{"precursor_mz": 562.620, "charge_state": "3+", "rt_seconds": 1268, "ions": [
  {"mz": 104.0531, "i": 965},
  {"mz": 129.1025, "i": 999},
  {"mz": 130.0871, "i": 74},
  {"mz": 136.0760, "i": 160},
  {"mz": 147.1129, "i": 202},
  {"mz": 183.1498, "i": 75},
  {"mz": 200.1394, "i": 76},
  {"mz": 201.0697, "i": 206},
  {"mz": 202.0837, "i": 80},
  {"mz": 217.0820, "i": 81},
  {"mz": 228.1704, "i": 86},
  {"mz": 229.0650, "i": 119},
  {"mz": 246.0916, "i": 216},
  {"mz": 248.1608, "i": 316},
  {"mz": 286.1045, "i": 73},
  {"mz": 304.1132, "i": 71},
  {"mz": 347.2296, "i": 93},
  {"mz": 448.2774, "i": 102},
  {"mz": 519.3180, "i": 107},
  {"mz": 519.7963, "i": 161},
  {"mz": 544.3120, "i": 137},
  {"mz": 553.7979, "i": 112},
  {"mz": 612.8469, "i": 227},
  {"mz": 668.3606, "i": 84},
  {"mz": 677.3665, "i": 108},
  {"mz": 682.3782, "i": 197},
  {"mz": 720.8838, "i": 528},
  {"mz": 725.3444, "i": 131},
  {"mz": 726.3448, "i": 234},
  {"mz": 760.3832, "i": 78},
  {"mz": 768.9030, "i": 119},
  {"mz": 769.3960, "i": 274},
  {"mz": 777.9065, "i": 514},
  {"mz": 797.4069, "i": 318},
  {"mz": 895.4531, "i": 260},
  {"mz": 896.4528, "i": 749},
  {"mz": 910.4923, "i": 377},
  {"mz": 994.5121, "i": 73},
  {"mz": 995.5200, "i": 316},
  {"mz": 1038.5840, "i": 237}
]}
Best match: MNSESVKLDYATVTK [99%]
PTMs: none
Formula: C72H120N18O26S
Calculated monoisotopic mass: 1684.8342 Da
Share of listed intensity explained: 74%
Bonds covered: 13 of 14
Protein match: 3-dehydroquinate synthase (aroB', Q6M1B0)
Position in protein: 177-191
Precursor neutral mass: 1684.838 Da
Residues the ladder does not order: S5-V6
What each peak is: 129.1025 y1-18, 104.0531 M immonium, 720.8838 y13^2, 777.9065 y14^2, 910.4923 y8, 797.4069 y7, 248.1608 y2, 769.3960 y14-17^2, 1038.5840 y9, 612.8469 y11^2, 246.0916 b2, 147.1129 y1, 682.3782 y6, 519.7963 y9^2, 136.0760 Y immonium, 229.0650 b2-17, 768.9030 y14-18^2, 677.3665 y12^2, 519.3180 y5, 448.2774 y4, 347.2296 y3, 228.1704 internal VK, 668.3606 y12-18^2, 217.0820 internal SE, 202.0837 internal NS, 130.0871 y1-17, 286.1045 internal SES-18, 304.1132 internal SES

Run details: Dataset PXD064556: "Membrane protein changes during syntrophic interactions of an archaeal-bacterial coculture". Organisms in this study: Nitratidesulfovibrio vulgaris str. Hildenborough and Methanococcus maripaludis S2. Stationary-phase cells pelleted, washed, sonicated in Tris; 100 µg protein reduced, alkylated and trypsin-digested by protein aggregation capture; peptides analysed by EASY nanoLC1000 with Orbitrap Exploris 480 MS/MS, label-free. The sample: treatment: monoculture; material: whole cells; medium: CCMA medium, anaerobic, 37 °C; time: stationary phase. The protein sample was treated with trypsin for digestion. Fragmentation by HCD; spectra measured on Orbitrap Exploris 480.